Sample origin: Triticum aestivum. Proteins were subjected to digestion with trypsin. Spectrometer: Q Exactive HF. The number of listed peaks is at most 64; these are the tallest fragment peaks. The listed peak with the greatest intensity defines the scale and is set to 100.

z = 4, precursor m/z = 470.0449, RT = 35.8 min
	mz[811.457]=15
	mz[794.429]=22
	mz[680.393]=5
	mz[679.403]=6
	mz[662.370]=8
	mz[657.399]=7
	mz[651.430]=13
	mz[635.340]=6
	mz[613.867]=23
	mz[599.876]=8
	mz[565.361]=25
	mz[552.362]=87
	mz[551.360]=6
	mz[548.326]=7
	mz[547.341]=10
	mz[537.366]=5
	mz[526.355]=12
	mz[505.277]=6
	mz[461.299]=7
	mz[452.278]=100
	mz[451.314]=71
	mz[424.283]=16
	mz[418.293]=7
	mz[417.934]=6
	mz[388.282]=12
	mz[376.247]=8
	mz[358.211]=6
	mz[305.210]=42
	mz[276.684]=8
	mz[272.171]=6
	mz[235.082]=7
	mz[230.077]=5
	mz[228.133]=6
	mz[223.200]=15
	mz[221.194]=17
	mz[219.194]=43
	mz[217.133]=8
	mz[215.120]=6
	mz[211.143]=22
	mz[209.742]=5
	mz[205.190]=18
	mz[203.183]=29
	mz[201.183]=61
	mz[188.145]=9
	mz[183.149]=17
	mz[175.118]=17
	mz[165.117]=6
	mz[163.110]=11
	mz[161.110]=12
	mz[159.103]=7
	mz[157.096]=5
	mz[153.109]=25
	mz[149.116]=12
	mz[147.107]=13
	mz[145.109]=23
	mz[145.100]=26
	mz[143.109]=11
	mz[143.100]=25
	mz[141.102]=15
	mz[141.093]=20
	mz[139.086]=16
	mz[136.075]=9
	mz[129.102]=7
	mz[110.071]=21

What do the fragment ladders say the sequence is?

A neutral mass of 1876.150 Da follows from the precursor at m/z 470.0449 with charge 4+.

Series: y; read from: C-terminus; start: water plus a proton (19.018):
y1 451.314: +432.296 = K(+304.21)
y2 552.362: +101.048 = T
y3 651.430: +99.068 = V
From the last y ion to the intact peptide (MH+): 1225.73 = a gap that this step does not resolve

b-ion ladder, read starting at the N-terminus, from a single proton (1.007):
b1 452.278: +451.271 = F with the terminal +304.21
b2 565.361: +113.083 = L/I
b3 679.403: +114.042 = N
b4 794.429: +115.026 = D

b 794.429 plus y 651.430 differs from the neutral mass plus two protons by 432.31 = K(+304.21)

The peptide that matches is [iTRAQ8plex]-FLNDK[iTRAQ8plex]VTK[iTRAQ8plex], with a calculated mass of 1876.155 Da. The ladders do not distinguish L from I.

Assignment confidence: 99%
Annotated peaks: y2++ 276.684, tag ion 305.210, a1 424.283, y1 451.314, b1 452.278, a2 537.366, y2 552.362, b2 565.361, y5++ 599.876, b5++ 613.867, y3 651.430, b3-NH3 662.370, b3 679.403, b4 794.429